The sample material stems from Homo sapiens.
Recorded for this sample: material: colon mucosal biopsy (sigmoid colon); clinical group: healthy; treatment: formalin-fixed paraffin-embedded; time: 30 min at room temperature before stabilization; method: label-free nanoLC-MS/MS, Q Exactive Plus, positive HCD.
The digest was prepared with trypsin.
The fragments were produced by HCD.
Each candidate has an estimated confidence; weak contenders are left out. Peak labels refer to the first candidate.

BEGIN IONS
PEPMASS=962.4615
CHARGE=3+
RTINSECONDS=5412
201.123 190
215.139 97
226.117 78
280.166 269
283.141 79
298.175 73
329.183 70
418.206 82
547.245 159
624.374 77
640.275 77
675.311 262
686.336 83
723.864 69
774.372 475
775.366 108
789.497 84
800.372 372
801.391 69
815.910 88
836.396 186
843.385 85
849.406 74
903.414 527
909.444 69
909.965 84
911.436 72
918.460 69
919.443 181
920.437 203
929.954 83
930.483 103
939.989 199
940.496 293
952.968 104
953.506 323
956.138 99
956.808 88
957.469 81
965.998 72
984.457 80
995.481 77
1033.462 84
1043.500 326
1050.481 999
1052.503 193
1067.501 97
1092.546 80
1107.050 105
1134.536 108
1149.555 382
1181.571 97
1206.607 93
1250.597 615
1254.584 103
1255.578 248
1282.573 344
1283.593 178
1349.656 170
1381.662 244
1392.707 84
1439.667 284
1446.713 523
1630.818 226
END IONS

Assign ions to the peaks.
418.21 is y3 +NER | 547.25 is y4 +E | 675.31 is y5 +Q | 774.37 is y6 +V | 903.41 is y7 +E | 1050.48 is y8 +F | 1149.56 is y9 +V | 1250.60 is y10 +T | 1349.66 is y11 +V | 1446.71 is y12 +P | 723.86 is y12++ | 1630.82 is y14 +PS | 815.91 is y14++ | 1043.50 is y18++ | 686.34 is b6 | 800.37 is b7 +N | 1255.58 is b11 | 1439.67 is b13 +PS | 918.46 is b17++ | 1033.46 is y8-NH3 | 909.44 is b17-H2O++ | 201.12 is internal-VT | 280.17 is internal-PVT-H2O | 298.18 is internal-PVT | 640.28 is internal-PPTC(+57.02)PS

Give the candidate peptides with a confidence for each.
VKDIN(+0.98)DNPPTC(+57.02)PSPVTVFEVQENER (strong, 90%); else VKDINDN(+0.98)PPTC(+57.02)PSPVTVFEVQENER (very weak, 5%)

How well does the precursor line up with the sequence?
Calculated m/z 962.4589 implies an error of +2.7 ppm.

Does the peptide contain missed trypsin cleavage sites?
1 in total, after K2.

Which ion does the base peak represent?
m/z 1050.481 is due to y8, that is, the last 8 residues (FEVQENER), charge 1+.